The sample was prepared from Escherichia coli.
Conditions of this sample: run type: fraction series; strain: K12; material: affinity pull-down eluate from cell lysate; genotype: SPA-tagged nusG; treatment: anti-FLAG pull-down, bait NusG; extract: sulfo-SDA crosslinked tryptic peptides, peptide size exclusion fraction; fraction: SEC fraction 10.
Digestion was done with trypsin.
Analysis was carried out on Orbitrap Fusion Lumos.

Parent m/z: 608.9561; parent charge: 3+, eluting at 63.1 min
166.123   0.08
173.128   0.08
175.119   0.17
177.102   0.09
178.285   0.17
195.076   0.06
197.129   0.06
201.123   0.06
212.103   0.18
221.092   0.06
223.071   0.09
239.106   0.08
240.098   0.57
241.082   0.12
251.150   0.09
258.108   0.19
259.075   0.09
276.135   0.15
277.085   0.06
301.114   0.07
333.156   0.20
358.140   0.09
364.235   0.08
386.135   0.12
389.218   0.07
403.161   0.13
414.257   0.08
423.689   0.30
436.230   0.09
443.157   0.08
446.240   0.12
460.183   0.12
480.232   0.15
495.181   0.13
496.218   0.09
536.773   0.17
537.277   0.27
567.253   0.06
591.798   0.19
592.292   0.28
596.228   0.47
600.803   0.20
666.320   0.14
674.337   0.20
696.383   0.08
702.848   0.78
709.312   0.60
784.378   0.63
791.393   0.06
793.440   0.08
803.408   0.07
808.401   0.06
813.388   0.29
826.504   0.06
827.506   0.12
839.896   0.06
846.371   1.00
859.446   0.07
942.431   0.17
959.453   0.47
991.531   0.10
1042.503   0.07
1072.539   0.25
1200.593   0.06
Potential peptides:
- EQYGFQLLHLTC(cam)C(cam)R (prob. 0.99)
Modified residues: carbamidomethylation on C12 and carbamidomethylation on C13 | Elemental formula: C79H121N23O23S2 | Error: +1.0 ppm | Explained intensity: 72% | Backbone bonds with an ion: 11 of 13 | Neutral mass: 1823.846 Da | Residues whose order the peaks leave open: E1-Q2
Ion assignments: 175.119 y1, 495.181 y3, 596.228 y4, 709.312 y5, 846.371 y6, 423.689 y6^2, 959.453 y7, 480.232 y7^2, 1072.539 y8, 536.773 y8^2, 1200.593 y9, 600.803 y9^2, 674.337 y10^2, 702.848 y11^2, 784.378 y12^2, 258.108 b2, 942.431 y7-NH3, 591.798 y9-H2O^2, 592.292 y9-NH3^2, 839.896 y13-NH3^2, 240.098 b2-H2O, 241.082 b2-NH3, 403.161 b3-H2O, 460.183 b4-H2O, 221.092 internal YG, 251.150 internal LH, 276.135 internal FQ, 333.156 internal GFQ, 364.235 internal LLH, 389.218 internal FQL, 446.240 internal GFQL, 496.218 internal QYGF